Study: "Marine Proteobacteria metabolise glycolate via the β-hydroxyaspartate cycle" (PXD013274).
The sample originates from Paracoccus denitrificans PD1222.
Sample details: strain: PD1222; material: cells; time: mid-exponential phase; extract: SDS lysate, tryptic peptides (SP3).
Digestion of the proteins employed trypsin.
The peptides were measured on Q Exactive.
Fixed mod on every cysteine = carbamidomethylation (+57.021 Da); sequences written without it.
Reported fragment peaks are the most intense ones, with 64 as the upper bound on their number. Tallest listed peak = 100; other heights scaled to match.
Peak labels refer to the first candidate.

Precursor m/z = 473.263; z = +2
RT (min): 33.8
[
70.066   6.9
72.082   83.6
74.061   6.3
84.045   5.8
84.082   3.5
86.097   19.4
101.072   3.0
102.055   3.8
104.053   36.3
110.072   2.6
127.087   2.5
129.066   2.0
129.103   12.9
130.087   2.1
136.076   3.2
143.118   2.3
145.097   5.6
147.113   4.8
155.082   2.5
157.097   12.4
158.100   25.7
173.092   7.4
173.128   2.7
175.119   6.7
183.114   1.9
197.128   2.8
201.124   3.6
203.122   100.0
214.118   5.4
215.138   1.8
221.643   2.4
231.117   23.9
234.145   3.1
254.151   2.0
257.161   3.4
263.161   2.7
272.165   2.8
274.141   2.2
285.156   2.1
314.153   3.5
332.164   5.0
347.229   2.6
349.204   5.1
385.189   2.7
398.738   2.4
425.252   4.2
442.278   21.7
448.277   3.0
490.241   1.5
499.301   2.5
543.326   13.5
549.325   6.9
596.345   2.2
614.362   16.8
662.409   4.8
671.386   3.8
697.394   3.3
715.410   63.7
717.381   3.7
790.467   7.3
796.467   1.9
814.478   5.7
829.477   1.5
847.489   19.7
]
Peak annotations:
- imm. P, 70.066
- imm. V, 72.082
- imm. T, 74.061
- imm. L/I, 86.097
- imm. M, 104.053
- int. TA-CO, 145.097
- int. TA-H2O, 155.082
- int. TA, 173.092
- int. VT-CO, 173.128
- y1+, 175.119
- int. VT-H2O, 183.114
- int. VT, 201.124
- a2+, 203.122
- y4++, 221.643
- b2+, 231.117
- y5-H2O++, 263.161
- y5++, 272.165
- int. TAT, 274.141
- b3-H2O+, 314.153
- b3+, 332.164
- y7-H2O++, 349.204
- b4-H2O+, 385.189
- y8-H2O++, 398.738
- y4-NH3+, 425.252
- y4+, 442.278
- y5+, 543.326
- y6+, 614.362
- y7-H2O+, 697.394
- y7+, 715.410
- y8-H2O+, 796.467
- y8+, 814.478
Ranked matches:
* MVTATPLGR (99%)
Modified residues: none
Calculated mass: 944.5113 Da
Backbone bonds with an ion: 6 of 8
Observed mass: 944.511 Da
Residues the ladder does not order: P6-G8
Probably co-isolated: VGGALTTLSK [z=2] - y1+ 147.113, b2+ 157.097, b3+ 214.118, y2+ 234.145, b4+ 285.156, y3+ 347.229, y4+ 448.277, y5+ 549.325, y6+ 662.409, y8+ 790.467, y9+ 847.489